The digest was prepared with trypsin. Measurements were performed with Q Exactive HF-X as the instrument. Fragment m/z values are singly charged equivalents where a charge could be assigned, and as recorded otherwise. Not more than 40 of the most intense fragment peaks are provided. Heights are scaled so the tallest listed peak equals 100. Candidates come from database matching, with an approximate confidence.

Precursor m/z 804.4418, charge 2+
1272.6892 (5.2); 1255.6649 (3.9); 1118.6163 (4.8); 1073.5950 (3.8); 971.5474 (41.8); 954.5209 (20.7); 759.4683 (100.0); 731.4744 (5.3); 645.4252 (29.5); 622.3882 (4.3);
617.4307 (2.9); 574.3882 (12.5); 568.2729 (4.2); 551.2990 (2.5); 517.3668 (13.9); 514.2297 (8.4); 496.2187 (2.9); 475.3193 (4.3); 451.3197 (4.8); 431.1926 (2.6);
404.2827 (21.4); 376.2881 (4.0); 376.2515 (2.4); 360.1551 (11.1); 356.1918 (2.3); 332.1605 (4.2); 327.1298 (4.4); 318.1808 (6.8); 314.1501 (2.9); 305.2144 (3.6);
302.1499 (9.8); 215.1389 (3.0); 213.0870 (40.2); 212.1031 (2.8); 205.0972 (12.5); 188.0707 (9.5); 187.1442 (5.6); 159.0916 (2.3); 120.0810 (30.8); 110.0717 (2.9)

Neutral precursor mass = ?
In daltons, 1606.869, from (m/z − 1.00728) × 2.

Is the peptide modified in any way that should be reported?
Yes. Modification list: a TMTpro tag on the N-terminus.

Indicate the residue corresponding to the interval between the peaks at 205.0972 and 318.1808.
Gap 113.0836: leucine or isoleucine (L/I), residue mass 113.0841.

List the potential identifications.
[+304.2071]-VLGANPDFATLW
Assignment confidence: 99%

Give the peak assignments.
imm(F)	120.08
imm(W)	159.09
internal TL-CO	187.14
y1	205.10
internal NP	212.10
internal PD	213.09
internal TL	215.14
tag ion	305.21
y2	318.18
internal NPD	327.13
internal LGAN	356.19
internal PDF	360.16
a1	376.29
b1	404.28
internal PDFA	431.19
b2	517.37
b3	574.39
a4	617.43
b4	645.43
a5	731.47
b5	759.47
b7-NH3	954.52
b7	971.55
b8	1118.62
b10-H2O	1272.69

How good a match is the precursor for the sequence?
The computed m/z is 804.4413; the error is therefore +0.7 ppm.

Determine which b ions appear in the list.
b1, b2, b3, b4, b5, b7 and b8.